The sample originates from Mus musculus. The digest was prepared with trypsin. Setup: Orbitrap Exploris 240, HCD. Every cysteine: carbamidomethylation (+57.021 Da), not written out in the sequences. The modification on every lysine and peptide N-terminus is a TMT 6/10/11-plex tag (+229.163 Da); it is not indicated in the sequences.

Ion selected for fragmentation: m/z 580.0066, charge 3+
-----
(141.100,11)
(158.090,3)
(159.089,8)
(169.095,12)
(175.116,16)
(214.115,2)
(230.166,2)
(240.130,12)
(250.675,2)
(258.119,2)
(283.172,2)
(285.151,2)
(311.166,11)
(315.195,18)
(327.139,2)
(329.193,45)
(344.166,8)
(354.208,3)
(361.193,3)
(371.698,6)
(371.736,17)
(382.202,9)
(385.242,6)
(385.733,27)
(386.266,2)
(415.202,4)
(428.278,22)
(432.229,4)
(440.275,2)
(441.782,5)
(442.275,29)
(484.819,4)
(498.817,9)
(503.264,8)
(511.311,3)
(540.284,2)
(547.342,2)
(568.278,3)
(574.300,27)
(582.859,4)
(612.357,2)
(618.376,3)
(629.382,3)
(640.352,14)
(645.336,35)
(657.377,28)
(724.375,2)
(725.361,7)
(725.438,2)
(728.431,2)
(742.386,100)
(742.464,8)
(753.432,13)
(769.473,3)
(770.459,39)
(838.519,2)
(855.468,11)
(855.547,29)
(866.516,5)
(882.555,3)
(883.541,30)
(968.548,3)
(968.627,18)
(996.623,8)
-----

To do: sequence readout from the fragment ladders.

The 3+ precursor ion, m/z 580.0066, has neutral mass 1736.998 Da.

y fragments, read from the C-terminus, starting with one water and one proton (19.018):
y1 175.116: +156.098 = R
y2 361.193: +186.077 = W
y3 432.229: +71.036 = A
y4 503.264: +71.035 = A
y5 574.300: +71.036 = A
y6 645.336: +71.036 = A
y7 742.386: +97.050 = P
y8 855.468: +113.082 = L/I
y9 968.548: +113.080 = L/I
Step from the final y ion to the whole peptide (MH+): 769.46 = residues not identified by this step

Take a proton (1.007) as the start and read the b series from the N-terminus:
b1 386.266: +385.259 = R with the terminal +229.16
b(n) 657.377: +271.111 = a gap, perhaps D + R
b(n) 770.459: +113.082 = L/I
b(n) 883.541: +113.082 = L/I
b(n) 996.623: +113.082 = L/I

What the steps support is R[gap 271.111]LLLPAAAAWR; they leave the rest open. Leu and Ile weigh the same, so both are written L.

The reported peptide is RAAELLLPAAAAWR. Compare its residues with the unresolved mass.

AAE weighs 271.117, for the gap of 271.111.
Calculated mass 1737.025 Da; observed 1736.998 Da.

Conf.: 0.99
Peak assignments:
y7	742.386
b4^2	329.193
b5	770.459
y6	645.336
b6	883.541
a6	855.547
b6^2	442.275
b4	657.377
y5	574.300
b5^2	385.733
a7	968.627
y1	175.116
b4-NH3	640.352
b5-NH3	753.432
internal PAA	240.130
internal PA	169.095
internal PAAA	311.166
y8	855.468
internal PA-CO	141.100
b7^2	498.817
internal PAAAA	382.202
a5	742.464
b7	996.623
y4	503.264
y2-NH3	344.166
W immonium	159.089
y7-NH3	725.361
y7^2	371.698
b6-NH3	866.516
y3-NH3	415.202
y3	432.229
b9^2	582.859
b3-NH3	511.311
y2	361.193
y9	968.548
y1-NH3	158.090
a4	629.382
internal PAAAAW	568.278
b10^2	618.376
internal AW	258.119
internal AAA	214.115
b2-NH3	440.275
internal AAAA	285.151
b1	386.266
b8^2	547.342
whole tag	230.166